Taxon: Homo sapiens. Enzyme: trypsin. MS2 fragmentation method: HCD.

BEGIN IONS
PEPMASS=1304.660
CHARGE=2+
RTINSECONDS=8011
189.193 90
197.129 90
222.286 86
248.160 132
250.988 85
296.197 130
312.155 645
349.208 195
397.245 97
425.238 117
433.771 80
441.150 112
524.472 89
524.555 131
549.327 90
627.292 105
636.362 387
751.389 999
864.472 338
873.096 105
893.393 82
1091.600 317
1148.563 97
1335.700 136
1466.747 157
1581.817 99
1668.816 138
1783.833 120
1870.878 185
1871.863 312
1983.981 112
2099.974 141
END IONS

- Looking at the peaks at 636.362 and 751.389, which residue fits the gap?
  They sit 115.027 apart, and that matches asparagine (N) with deamidation (residue mass 115.027).

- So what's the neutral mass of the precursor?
  2607.305 Da, where the mass equals 2 times (m/z − 1.00728).

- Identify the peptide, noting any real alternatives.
  #1 ISIPVDISDSDMMLNIIN[+0.9840]SSITTK (0.99)

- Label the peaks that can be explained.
  197.129 [int. PV] | 248.160 [y2] | 296.197 [b3-18] | 312.155 [int. PVD] | 349.208 [y3] | 397.245 [int. SIPV] | 425.238 [int. IPVD] | 549.327 [y5] | 636.362 [y6] | 751.389 [y7] | 864.472 [y8] | 1091.600 [y10] | 1335.700 [y12] | 1466.747 [y13] | 1581.817 [y14] | 1668.816 [y15] | 1783.833 [y16] | 1870.878 [y17] | 1983.981 [y18]